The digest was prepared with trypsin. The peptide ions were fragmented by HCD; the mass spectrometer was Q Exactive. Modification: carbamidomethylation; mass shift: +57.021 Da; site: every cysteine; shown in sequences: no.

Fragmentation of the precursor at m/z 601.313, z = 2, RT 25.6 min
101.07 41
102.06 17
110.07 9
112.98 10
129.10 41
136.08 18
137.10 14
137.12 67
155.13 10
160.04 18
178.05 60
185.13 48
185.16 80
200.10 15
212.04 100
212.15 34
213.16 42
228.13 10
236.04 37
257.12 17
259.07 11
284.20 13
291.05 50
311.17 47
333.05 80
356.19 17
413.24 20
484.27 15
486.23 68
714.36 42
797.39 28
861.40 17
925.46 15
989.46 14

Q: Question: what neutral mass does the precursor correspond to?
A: It is 1200.611 Da, since (m/z − 1.00728) × 2 gives that value.

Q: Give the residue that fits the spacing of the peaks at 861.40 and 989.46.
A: Peak-to-peak difference 128.06; matches glutamine (Q), residue mass 128.06.

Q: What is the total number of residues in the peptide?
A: Its length is 10 residues.

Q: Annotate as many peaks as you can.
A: immonium Q = 101.07 | immonium E = 102.06 | y1 = 185.13 | a2 = 185.16 | b2 = 213.16 | y2 = 284.20 | y3 = 413.24 | y4 = 484.27 | y8-H2O 2+ = 486.23 | y6 = 714.36 | y7 = 861.40 | y8-CH4SO = 925.46 | y8 = 989.46

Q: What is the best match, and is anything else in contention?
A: IVQM(+15.99)TEAEVR(+10.01) (0.99)

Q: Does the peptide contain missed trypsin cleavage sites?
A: No missed sites.

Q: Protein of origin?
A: Serine/threonine-protein phosphatase PP1-beta catalytic subunit (PPP1CB, P62140, Homo sapiens), residues 26 to 35.

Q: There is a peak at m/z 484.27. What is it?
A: The signal at m/z 484.27 corresponds to y4, namely the last 4 residues (AEVR), charge 1+.